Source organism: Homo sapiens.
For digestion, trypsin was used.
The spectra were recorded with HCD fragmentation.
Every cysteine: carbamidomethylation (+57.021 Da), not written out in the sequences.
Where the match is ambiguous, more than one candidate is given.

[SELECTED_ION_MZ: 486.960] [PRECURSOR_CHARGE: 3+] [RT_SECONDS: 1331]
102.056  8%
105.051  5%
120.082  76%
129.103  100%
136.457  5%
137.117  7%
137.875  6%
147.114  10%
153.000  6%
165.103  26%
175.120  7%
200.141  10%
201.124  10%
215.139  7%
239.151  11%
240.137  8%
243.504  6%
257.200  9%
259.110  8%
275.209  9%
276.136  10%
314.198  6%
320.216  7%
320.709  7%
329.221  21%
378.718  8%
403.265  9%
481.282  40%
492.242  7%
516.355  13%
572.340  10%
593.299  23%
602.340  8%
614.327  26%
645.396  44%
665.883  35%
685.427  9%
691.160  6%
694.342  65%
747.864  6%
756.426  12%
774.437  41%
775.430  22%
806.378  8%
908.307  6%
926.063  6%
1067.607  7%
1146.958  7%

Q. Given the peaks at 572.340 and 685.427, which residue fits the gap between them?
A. A difference of 113.087 is observed; it matches leucine or isoleucine (L/I), residue mass 113.084.

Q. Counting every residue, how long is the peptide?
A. Its length is 12 residues.

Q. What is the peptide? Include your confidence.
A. KKDLSLEEIQKK
Match probability: 99%

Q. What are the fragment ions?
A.
147.114,y1
275.209,y2
403.265,y3
516.355,y4
645.396,y5
774.437,y6
665.883,y11^2
257.200,b2
129.103,b2^2
572.340,b5
685.427,b6
314.198,y5-H2O^2
756.426,y6-H2O
378.718,y6-H2O^2
481.282,p-NH3^3
201.124,internal LS
102.056,Imm-E

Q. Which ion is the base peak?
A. m/z 129.103 is identified as b2^2, representing the first 2 residues (KK), charge 2+.